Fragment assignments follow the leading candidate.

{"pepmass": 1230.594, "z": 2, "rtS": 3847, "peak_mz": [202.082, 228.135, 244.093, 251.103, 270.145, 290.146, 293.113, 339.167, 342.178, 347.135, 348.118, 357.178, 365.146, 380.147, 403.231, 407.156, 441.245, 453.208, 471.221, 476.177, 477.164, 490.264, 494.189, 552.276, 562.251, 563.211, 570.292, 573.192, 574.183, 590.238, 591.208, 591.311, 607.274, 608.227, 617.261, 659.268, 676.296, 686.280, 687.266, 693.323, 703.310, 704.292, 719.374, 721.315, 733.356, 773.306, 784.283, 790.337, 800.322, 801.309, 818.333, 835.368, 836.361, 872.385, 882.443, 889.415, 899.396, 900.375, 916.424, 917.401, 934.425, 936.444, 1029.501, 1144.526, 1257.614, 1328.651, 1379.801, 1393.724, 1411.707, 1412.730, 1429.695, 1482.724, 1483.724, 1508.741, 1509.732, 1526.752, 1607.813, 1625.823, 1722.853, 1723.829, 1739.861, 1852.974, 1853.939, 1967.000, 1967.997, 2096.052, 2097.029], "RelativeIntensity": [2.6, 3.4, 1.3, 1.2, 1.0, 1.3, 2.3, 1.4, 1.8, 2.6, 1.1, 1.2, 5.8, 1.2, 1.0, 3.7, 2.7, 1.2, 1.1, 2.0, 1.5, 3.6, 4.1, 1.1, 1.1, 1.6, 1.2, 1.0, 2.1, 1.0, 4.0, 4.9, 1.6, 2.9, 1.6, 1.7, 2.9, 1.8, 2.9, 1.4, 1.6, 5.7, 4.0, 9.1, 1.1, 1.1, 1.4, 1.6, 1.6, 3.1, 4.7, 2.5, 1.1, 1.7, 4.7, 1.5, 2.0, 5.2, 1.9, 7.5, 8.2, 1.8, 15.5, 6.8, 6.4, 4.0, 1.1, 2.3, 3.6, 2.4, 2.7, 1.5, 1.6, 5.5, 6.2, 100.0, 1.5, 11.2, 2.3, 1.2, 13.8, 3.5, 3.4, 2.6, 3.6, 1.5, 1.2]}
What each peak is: 202.082 [b2], 228.135 [int NL], 244.093 [int EN], 251.103 [int SY], 270.145 [int PTA], 290.146 [y2], 293.113 [int YE], 339.167 [int ENL-H2O], 342.178 [int NLN], 347.135 [b3-H2O], 348.118 [b3-NH3], 357.178 [int ENL], 365.146 [b3], 380.147 [int SYE], 403.231 [y3], 407.156 [int YEN], 441.245 [int NLNV], 471.221 [int ENLN], 476.177 [b4-H2O], 477.164 [b4-NH3], 490.264 [y4], 494.189 [b4], 591.208 [b5-NH3], 591.311 [y5], 608.227 [b5], 693.323 [a6], 703.310 [b6-H2O], 704.292 [b6-NH3], 719.374 [y6], 721.315 [b6], 818.333 [b7-NH3], 835.368 [b7], 882.443 [y7], 916.424 [b8-H2O], 917.401 [b8-NH3], 934.425 [b8], 1029.501 [y8], 1144.526 [y9], 1257.614 [y10], 1328.651 [y11], 1429.695 [y12], 1508.741 [y13-H2O], 1509.732 [y13-NH3], 1526.752 [y13], 1607.813 [y14-H2O], 1625.823 [y14], 1722.853 [y15-NH3], 1739.861 [y15], 1967.000 [y17], 1967.997 [y17 isotope], 2096.052 [y18]
Match: NSYENLNVPTALDFYQTSLRD (99%)
Mods: none | Theoretical neutral mass: 2459.1605 Da | Explained intensity: 81% | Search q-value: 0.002 | Cleavage: one end was not made by the enzyme

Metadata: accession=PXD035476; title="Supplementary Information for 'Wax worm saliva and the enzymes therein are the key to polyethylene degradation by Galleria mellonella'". The sample was taken from Galleria mellonella. Cleaved with trypsin. Tandem mass spectra were obtained on Q Exactive HF.